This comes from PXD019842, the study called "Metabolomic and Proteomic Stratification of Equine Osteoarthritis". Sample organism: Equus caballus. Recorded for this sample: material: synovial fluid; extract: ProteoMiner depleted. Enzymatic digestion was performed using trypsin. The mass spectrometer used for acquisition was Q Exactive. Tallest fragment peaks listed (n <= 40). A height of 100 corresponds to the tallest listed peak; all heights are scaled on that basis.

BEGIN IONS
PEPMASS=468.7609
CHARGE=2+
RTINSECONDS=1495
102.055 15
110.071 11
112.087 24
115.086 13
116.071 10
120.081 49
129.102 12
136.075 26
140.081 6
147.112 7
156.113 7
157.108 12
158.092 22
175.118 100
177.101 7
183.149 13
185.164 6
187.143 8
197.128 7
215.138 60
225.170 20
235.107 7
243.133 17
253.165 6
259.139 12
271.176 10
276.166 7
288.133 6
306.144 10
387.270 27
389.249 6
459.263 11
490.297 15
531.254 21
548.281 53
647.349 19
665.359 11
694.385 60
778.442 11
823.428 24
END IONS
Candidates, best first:
* LEGFTLTR | confident
Modified residues: none
Chemical formula: C42H69N11O13
Calculated monoisotopic mass: 935.5076 Da
Error: -0.4 ppm
Explained intensity: 57%
Bonds covered: 6 of 7
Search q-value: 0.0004
Residues the ladder does not order: G3-F4
Assigned peaks:
175.118	y1
215.138	a2
694.385	y6
120.081	imm(F)
112.087	imm(R-NH3)
823.428	y7
158.092	y1-NH3
243.133	b2
490.297	y4
102.055	imm(E)
259.139	y2-NH3
157.108	y1-H2O
306.144	int. GFT
276.166	y2
389.249	y3
288.133	int. GFT-H2O
Looks chimeric with: RLYDVIR, charge 2, m/z 467.78; its peaks: y3 387.270, b4 548.281, b5 647.349, y5 665.359, y6 778.442